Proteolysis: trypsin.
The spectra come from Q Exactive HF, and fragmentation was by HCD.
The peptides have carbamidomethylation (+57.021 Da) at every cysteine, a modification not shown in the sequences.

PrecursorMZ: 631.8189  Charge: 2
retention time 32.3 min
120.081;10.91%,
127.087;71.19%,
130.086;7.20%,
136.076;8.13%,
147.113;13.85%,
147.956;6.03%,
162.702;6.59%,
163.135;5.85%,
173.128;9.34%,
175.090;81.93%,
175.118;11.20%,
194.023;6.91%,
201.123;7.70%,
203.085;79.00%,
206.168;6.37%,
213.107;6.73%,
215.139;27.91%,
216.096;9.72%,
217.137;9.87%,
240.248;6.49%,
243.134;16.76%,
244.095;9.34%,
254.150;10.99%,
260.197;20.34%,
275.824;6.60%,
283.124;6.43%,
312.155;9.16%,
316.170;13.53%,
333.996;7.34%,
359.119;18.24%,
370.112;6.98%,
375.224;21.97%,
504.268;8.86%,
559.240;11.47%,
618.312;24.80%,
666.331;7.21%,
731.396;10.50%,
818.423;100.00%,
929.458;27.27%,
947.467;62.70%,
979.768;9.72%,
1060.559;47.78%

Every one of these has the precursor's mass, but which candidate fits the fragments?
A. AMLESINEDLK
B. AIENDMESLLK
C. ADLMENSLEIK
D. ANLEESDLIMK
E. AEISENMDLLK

A

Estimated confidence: confident, 99%
Labelled peaks:
mz,ion
130.086,y1-NH3
147.113,y1
173.128,internal SI-CO
175.090,a2
201.123,internal SI
203.085,b2
215.139,internal LE-CO
216.096,internal NE-CO
243.134,internal LE
244.095,internal NE
260.197,y2
316.170,b3
359.119,internal NED
375.224,y3
504.268,y4
618.312,y5
731.396,y6
818.423,y7
929.458,y8-H2O
947.467,y8
1060.559,y9